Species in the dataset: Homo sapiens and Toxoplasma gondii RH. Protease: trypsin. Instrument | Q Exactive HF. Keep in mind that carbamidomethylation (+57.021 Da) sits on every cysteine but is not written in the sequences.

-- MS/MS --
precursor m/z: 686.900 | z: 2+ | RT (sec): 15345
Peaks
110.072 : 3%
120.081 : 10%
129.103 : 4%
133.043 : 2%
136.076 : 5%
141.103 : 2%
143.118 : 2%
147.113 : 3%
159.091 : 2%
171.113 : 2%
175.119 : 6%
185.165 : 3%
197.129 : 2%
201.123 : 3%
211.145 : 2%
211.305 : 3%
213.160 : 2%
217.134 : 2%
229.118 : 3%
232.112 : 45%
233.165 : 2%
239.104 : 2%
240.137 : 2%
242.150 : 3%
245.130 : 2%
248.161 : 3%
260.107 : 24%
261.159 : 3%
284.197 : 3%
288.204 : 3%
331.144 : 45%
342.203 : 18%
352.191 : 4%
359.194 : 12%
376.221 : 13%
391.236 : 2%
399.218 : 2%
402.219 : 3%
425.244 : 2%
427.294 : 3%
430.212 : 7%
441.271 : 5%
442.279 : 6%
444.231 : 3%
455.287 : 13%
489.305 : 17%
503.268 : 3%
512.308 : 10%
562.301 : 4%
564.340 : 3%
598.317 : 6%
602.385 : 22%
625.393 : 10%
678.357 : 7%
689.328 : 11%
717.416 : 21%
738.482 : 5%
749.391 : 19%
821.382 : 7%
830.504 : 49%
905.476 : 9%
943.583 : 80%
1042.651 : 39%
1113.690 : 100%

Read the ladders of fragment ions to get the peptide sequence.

Precursor: m/z 686.900; charge: 2+; neutral mass: 1371.785 Da.

y ions: C-terminus first, starting mass water plus a proton (19.018):
y1 147.113: +128.095 = K
y2 248.161: +101.048 = T
y3 376.221: +128.060 = Q
y4 489.305: +113.084 = L/I
y5 602.385: +113.080 = L/I
y6 717.416: +115.031 = D
y7 830.504: +113.088 = L/I
y8 943.583: +113.079 = L/I
y9 1042.651: +99.068 = V
y10 1113.690: +71.039 = A
Final y -> MH+: 259.10 = a gap consistent with C(+57.02) + V, or M + Q

b ladder, starting at 1.007 for a proton, read from the N-terminus:
b2 260.107: +259.100 = a gap consistent with C(+57.02) + V, or M + Q
b3 331.144: +71.037 = A
b4 430.212: +99.068 = V

The steps fix [gap 259.100]AVLLDLLQTK, where a mass stands for residues that they leave open. L stands for leucine or isoleucine, which have the same mass.

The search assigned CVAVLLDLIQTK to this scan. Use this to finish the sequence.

259.100 = C(cam)V (calculated 259.099)
Calculated mass 1371.780 Da; observed 1371.785 Da.

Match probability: 99%
Peak identities: 129.103 y1-H2O; 133.043 a1; 143.118 internal VA-CO; 147.113 y1; 171.113 internal VA; 185.165 internal VL-CO; 201.123 internal LD-CO; 213.160 internal VL; 229.118 internal LD; 232.112 a2; 242.150 internal IQ; 248.161 y2; 260.107 b2; 284.197 internal AVL; 331.144 b3; 342.203 internal LLD; 359.194 y3-NH3; 376.221 y3; 402.219 a4; 430.212 b4; 441.271 internal VLLD; 455.287 internal LLDL; 489.305 y4; 602.385 y5; 717.416 y6; 830.504 y7; 943.583 y8; 1042.651 y9; 1113.690 y10